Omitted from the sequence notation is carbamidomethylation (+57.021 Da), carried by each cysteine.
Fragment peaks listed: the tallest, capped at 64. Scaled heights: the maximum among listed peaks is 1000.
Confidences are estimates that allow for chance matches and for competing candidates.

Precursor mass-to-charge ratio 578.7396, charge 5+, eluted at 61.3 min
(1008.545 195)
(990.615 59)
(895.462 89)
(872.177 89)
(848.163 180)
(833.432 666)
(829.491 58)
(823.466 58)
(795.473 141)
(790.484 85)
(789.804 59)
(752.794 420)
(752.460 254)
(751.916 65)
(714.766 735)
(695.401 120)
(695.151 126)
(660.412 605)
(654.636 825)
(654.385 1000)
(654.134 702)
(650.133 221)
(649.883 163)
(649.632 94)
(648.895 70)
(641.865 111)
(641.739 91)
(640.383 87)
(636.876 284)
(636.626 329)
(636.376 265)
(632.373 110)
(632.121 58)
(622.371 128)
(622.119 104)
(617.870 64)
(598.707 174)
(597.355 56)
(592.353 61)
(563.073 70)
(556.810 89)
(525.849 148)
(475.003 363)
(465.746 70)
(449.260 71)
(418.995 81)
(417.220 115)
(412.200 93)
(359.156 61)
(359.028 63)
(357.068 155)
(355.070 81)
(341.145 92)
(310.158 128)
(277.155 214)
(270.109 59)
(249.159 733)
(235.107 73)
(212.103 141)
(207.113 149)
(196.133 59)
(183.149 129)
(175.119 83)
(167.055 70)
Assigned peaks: 175.12 y1 +R; 648.90 y12^2+; 790.48 y15^2+ +AVL; 598.71 y17^3+ +TL; 660.41 y19^3+ +GK; 714.77 y20^3+ +Y; 752.46 y21^3+ +L; 795.47 y22^3+ +E; 848.16 y24^3+ +GT; 277.16 b2 +LY; 640.38 y12-NH3^2+; 249.16 a2; 359.16 int. AGTE; 752.79 y21^3+ isotope
Match: LYAGTELYGKTLAVLGLGRIGREVAIR, 90%
Precursor mass error: +0.6 ppm
Bond coverage: 10 of 26
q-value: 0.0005
Protein's organism: Drosophila melanogaster
Observed mass: 2888.662 Da

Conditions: Sample species: Drosophila melanogaster. Sample conditions: material: ovary; genotype: transgenic Zucchini-TurboID; treatment: bait: Zucchini-TurboID; extract: streptavidin-enriched biotinylated peptides. The digest was prepared with trypsin. Fragment spectra were generated by HCD and measured on Orbitrap Eclipse.